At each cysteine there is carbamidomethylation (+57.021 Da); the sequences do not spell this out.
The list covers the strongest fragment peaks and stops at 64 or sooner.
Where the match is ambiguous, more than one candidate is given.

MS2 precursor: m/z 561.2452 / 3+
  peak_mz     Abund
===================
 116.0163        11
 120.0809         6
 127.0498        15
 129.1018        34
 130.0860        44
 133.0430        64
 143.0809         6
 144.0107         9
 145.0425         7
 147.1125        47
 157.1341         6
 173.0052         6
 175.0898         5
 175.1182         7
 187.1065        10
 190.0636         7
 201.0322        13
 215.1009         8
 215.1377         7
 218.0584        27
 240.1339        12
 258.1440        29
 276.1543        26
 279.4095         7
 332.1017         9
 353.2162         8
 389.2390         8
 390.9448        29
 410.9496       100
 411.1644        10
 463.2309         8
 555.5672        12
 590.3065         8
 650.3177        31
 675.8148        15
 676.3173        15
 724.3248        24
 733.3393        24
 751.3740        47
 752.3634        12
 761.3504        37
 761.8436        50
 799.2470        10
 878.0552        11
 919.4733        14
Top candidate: CGNNDRDVTCTLEK, very high
Mods: only the fixed ones
Elemental formula: C64H108N22O27S2
Intensity explained: 51%
Bond coverage: 7 of 13
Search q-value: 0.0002
Order taken from the database: N4-T9, C10-T11
Peak assignments:
y1-H2O: 129.1018
y1-NH3: 130.0860
a1: 133.0430
y1: 147.1125
internal DV-CO: 187.1065
a2: 190.0636
internal DV: 215.1009
internal TL: 215.1377
b2: 218.0584
y2-H2O: 258.1440
y2: 276.1543
b3: 332.1017
y3: 389.2390
p-NH3+++: 555.5672
y5: 650.3177
y11++: 675.8148
y11++ isotope: 676.3173
y12-NH3++: 724.3248
y13++: 761.3504

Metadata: Log-phase biomass pooled from duplicate cultures; SDS/HEPES lysis, DTT/iodoacetamide, magnetic bead (SP3-like) cleanup, overnight trypsin digestion; reverse-phase LC-MS/MS on a Q Exactive, technical triplicate injections, spectral counting. Sample details: organism: Thalassiosira pseudonana; strain: CCMP1335; material: whole cells; treatment: zinc added (no cobalt); time: log phase; medium: EDTA-buffered trace metal seawater medium. Proteins were subjected to digestion with trypsin. Measurements were performed with Q Exactive as the instrument.